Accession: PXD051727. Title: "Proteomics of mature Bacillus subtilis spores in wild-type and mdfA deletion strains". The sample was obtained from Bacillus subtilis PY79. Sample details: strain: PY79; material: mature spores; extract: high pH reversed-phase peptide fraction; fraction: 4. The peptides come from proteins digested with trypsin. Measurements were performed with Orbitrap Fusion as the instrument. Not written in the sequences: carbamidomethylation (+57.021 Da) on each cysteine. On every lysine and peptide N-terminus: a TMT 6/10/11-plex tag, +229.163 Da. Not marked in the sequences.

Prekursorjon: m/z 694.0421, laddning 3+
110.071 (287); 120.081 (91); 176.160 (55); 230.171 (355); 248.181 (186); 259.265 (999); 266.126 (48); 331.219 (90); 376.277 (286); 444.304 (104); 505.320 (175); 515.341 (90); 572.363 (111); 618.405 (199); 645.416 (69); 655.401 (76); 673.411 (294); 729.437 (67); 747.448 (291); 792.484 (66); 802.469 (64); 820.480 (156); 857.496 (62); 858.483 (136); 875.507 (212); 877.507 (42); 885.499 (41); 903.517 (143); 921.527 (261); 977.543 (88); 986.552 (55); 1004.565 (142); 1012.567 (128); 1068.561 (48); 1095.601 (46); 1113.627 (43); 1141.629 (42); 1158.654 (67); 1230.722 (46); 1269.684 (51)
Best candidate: TIAGTFTM(+15.99)HQELEK
How sure: 0.99
Mods: oxidation on M8 | Elemental formula: C86[13C]8H152N20[15N]2O28S | Theoretical neutral mass: 2079.1076 Da | Precursor error: -1.5 ppm | Matched intensity: 72% | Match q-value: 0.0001 | Species: Bacillus subtilis
Peak identities: intact tag = 230.171 | b5+ = 673.411 | y4+ = 747.448 | Imm-H = 110.071 | y1+ = 376.277 | b7+ = 921.527 | y5+ = 875.507 | y3+ = 618.405 | y2+ = 505.320 | b6+ = 820.480 | b7-H2O+ = 903.517 | b8-CH4SO+ = 1004.565 | y5-NH3+ = 858.483 | y6+ = 1012.567 | b4+ = 572.363 | b2+ = 444.304 | Imm-F = 120.081 | b3+ = 515.341 | b1+ = 331.219 | b5-H2O+ = 655.401 | a5+ = 645.416 | y4-H2O+ = 729.437 | a6+ = 792.484 | b6-H2O+ = 802.469 | y5-H2O+ = 857.496 | b10-CH4SO+ = 1269.684 | b8+ = 1068.561 | int HQ = 266.126 | y7-CH4SO+ = 1095.601 | b9-CH4SO+ = 1141.629